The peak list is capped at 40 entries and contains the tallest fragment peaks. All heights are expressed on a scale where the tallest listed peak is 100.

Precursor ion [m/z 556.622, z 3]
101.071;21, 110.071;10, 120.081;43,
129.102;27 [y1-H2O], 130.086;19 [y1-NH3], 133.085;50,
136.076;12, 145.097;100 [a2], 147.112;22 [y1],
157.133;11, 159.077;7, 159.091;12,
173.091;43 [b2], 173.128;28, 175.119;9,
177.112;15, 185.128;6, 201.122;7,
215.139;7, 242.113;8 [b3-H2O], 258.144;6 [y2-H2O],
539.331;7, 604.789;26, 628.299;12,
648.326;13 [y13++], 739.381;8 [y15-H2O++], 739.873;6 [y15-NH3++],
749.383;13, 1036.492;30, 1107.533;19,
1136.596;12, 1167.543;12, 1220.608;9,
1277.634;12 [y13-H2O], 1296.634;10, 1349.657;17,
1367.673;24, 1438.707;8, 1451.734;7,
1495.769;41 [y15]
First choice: TASITGAAVALVDALEK, carrying a calcium ion in place of two protons (+37.947 Da) at an undetermined site
Assignment confidence: 0.40
Runners-up: another sequence or form 0.60
Measured neutral mass: 1666.844 Da

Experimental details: Enzyme: trypsin. The mass spectrometer used for acquisition was Q Exactive. Where isotope peaks gave a fragment's charge, it was converted to its singly charged m/z.